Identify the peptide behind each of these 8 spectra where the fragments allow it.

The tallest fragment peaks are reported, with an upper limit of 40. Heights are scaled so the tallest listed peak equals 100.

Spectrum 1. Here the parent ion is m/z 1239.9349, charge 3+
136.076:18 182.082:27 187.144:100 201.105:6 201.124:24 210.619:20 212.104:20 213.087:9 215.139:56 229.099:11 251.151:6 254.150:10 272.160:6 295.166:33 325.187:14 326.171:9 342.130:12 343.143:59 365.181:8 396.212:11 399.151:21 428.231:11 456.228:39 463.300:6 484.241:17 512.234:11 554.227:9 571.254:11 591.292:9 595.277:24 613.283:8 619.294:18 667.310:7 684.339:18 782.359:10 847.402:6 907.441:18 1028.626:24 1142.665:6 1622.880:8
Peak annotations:
m/z 136.076: immonium Y
m/z 182.082: y1
m/z 201.124: a2
m/z 254.150: internal GIT-H2O
m/z 272.160: internal GIT
m/z 295.166: y2
m/z 325.187: internal PNL
m/z 326.171: b3
m/z 342.130: internal PDE
m/z 343.143: internal PMN
m/z 396.212: y3
m/z 399.151: internal PDEG
m/z 456.228: internal IPMN
m/z 463.300: internal LVIH
m/z 512.234: internal PDEGI
m/z 554.227: b5-NH3
m/z 571.254: b5
m/z 613.283: internal PDEGIT
m/z 619.294: internal PMNLY
m/z 667.310: b6-NH3
m/z 684.339: b6
m/z 782.359: internal PMNLYY
m/z 847.402: b7
m/z 907.441: y8
Suggested sequence: DIPMNLYYGNENNMNPNLLVIHIQPDEGITLY [90%]
Bond coverage: 8 of 31
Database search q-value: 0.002

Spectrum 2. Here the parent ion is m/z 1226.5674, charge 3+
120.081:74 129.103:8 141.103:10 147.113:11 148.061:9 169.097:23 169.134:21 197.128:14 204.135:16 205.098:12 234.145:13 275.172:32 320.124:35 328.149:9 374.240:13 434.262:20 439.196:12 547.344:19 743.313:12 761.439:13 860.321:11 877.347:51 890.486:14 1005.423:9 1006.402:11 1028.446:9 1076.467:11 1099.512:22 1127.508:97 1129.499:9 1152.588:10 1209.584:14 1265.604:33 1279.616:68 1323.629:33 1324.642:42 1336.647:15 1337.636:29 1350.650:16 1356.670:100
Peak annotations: no ion series assigned
Suggested sequence: unassigned

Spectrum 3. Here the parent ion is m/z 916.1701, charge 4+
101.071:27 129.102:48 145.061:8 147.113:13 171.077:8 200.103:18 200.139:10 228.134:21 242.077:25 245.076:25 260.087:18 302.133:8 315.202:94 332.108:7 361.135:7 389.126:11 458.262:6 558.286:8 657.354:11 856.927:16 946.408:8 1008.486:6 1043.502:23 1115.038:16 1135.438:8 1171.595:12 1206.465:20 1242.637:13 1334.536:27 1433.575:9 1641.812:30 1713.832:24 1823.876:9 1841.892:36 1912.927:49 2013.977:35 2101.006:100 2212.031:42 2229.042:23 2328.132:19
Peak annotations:
m/z 101.071: immonium Q
m/z 129.102: y1-H2O
m/z 145.061: b2
m/z 147.113: y1
m/z 200.103: internal AQ
m/z 200.139: y2-H2O
m/z 228.134: internal QV
m/z 242.077: b3-H2O
m/z 245.076: internal DE
m/z 260.087: b3
m/z 302.133: internal TEA
m/z 315.202: y3
m/z 332.108: internal SDE
m/z 361.135: a4
m/z 389.126: b4
m/z 458.262: y4
m/z 657.354: y6
m/z 856.927: y16 2+
m/z 1043.502: y9
m/z 1115.038: y21 2+
m/z 1135.438: b11
m/z 1171.595: y10
m/z 1206.465: b12
m/z 1242.637: y11
m/z 1334.536: b13
m/z 1641.812: y15
m/z 1823.876: y17-H2O
m/z 1841.892: y17
m/z 1912.927: y18
m/z 2013.977: y19
m/z 2101.006: y20
m/z 2212.031: y21-NH3
m/z 2229.042: y21
m/z 2328.132: y22
Suggested sequence: GSDESDDAKTEAQVQSTAEAGQDVAKEEQAQE(+14.02)PAK [90%]
Bond coverage: 20 of 34
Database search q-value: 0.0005

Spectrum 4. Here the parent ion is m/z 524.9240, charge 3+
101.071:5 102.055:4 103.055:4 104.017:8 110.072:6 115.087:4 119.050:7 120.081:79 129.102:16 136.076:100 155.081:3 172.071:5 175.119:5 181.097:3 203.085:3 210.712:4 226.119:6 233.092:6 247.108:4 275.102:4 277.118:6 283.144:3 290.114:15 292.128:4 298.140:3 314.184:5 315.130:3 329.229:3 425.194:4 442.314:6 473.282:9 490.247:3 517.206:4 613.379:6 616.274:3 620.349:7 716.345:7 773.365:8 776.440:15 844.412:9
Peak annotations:
m/z 101.071: immonium Q
m/z 102.055: immonium E
m/z 129.102: y1-H2O
m/z 203.085: b2
m/z 490.247: y4
m/z 517.206: b5
m/z 616.274: b6
m/z 716.345: y6
m/z 773.365: y7
m/z 844.412: y8
Suggested sequence: MAAQDVLAGPEAE(+14.02)EK [20%] / MAAQDVLAGPEAEE(+14.02)K [20%]

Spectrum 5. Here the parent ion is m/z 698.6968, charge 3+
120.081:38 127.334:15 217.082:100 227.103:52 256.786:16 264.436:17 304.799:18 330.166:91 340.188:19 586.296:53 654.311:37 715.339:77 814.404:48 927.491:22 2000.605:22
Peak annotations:
m/z 120.081: immonium F
m/z 217.082: b2
m/z 227.103: internal PE
m/z 330.166: b3
m/z 340.188: internal PEI
m/z 586.296: y4
m/z 654.311: internal PEINEA
m/z 715.339: y5
m/z 814.404: y6
m/z 927.491: y7
Suggested sequence: SELAPEINEALIVEFYSR(+14.02) [30%] / SELAPEINEALIVE(+14.02)FYSR [5%]

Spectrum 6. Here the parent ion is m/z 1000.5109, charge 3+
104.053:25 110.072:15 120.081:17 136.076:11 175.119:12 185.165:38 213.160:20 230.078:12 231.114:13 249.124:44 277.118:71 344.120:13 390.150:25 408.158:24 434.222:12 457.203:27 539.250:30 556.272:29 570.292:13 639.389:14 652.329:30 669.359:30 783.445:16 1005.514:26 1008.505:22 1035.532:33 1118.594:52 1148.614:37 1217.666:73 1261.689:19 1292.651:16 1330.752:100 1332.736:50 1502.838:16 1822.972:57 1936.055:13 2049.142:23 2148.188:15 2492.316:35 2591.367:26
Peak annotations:
m/z 104.053: immonium M
m/z 110.072: immonium H
m/z 120.081: immonium F
m/z 249.124: a2
m/z 277.118: b2
m/z 390.150: b3-H2O
m/z 408.158: b3
m/z 639.389: y5
m/z 1822.972: y15
m/z 1936.055: y16
m/z 2049.142: y17
m/z 2148.188: y18
m/z 2492.316: y21
m/z 2591.367: y22
Suggested sequence: EFMVNDDVLIPRPETEEVVFHLLEK at M+1 [80%] / EFMVN(+0.98)DDVLIPRPETEEVVFHLLEK [10%]

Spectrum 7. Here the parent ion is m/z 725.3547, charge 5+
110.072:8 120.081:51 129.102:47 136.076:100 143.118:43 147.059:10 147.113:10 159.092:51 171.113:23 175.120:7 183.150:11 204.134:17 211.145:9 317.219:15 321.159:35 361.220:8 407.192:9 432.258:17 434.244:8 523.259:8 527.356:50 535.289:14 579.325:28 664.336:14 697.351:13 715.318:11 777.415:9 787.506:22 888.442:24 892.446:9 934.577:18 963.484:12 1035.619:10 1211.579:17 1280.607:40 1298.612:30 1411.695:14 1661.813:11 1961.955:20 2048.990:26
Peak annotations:
m/z 110.072: immonium H
m/z 129.102: y1-H2O
m/z 136.076: immonium Y
m/z 147.113: y1
m/z 159.092: immonium W
m/z 183.150: internal PL-CO
m/z 211.145: internal PL
m/z 321.159: y2
m/z 407.192: b3
m/z 434.244: y3
m/z 535.289: y4
m/z 664.336: y5
m/z 697.351: b15-H2O 2+
m/z 715.318: b7
m/z 777.415: y6
m/z 888.442: y15 2+
m/z 892.446: y7
m/z 963.484: y8
m/z 1211.579: b13
m/z 1280.607: b14-H2O
m/z 1298.612: b14
m/z 1411.695: b15
m/z 1661.813: b17
m/z 1961.955: y16
m/z 2048.990: y17
Suggested sequence: KYN[+0.9840]GGGHPLASGASIYSWDEADRILADLETLC[+71.0371]K [85%]

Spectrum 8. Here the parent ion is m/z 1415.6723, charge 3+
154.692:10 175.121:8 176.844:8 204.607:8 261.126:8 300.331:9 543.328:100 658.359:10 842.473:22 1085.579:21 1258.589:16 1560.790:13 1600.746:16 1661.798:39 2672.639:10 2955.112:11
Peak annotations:
m/z 175.121: y1
m/z 261.126: internal PY
m/z 543.328: y5
m/z 658.359: y6
m/z 842.473: y8
m/z 1085.579: y10
m/z 1258.589: b12
m/z 1600.746: b16
m/z 1661.798: y15
Suggested sequence: SDVKNDNTGDIVN(+0.98)GGLPNGVENPYITSSDWGWAIDPTGLR [55%]

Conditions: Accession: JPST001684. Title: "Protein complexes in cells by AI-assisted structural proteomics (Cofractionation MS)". Sampled organism(s): Bacillus subtilis subsp. subtilis str. 168. Enzymatic digestion was performed using trypsin. Instrument used: Q Exactive.